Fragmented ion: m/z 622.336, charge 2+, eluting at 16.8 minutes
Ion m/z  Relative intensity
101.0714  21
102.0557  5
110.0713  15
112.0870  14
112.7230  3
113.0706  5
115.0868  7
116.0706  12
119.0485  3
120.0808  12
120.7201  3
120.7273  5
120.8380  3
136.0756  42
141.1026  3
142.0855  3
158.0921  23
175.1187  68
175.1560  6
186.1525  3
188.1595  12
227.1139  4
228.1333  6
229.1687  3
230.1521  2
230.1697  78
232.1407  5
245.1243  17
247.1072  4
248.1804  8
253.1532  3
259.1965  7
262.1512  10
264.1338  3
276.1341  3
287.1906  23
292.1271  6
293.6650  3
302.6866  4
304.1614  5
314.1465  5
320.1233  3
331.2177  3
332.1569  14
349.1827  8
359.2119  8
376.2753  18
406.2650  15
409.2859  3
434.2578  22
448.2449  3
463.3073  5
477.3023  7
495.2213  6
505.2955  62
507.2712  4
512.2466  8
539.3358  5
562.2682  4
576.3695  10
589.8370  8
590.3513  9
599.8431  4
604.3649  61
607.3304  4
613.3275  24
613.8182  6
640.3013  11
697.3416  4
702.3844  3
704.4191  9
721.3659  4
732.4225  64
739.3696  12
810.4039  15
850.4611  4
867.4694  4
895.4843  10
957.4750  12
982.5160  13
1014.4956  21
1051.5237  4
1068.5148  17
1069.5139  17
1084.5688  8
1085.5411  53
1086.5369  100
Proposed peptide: (tmt)-GFAVQYSSR - 99%
PTMs: a TMT 6/10/11-plex tag on the N-terminus; Explained intensity: 61%; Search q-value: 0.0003
Annotation: 175.1187 = y(1), 262.1512 = y(2), 349.1827 = y(3), 512.2466 = y(4), 640.3013 = y(5), 739.3696 = y(6), 810.4039 = y(7), 957.4750 = y(8), 287.1906 = b(1), 434.2578 = b(2), 505.2955 = b(3), 604.3649 = b(4), 732.4225 = b(5), 895.4843 = b(6), 982.5160 = b(7), 158.0921 = y(1)-NH3, 245.1243 = y(2)-NH3, 332.1569 = y(3)-NH3, 495.2213 = y(4)-NH3, 721.3659 = y(6)-H2O, 259.1965 = a(1), 406.2650 = a(2), 477.3023 = a(3), 576.3695 = a(4), 613.3275 = parent-H2O²⁺, 613.8182 = parent-NH3²⁺, 228.1333 = internal VQ, 264.1338 = internal QY-CO, 292.1271 = internal QY, 101.0714 = immonium Q, 112.0870 = immonium R-NH3, 120.0808 = immonium F, 136.0756 = immonium Y, 230.1697 = cleaved tag

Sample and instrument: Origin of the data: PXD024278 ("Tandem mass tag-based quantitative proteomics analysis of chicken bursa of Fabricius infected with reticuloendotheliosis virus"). Source species: Gallus gallus. Sample details: strain: specific-pathogen-free chicken; material: bursa of Fabricius; fraction: 5. Protein cleavage by trypsin. Fragmentation: HCD; instrument: Q Exactive Plus.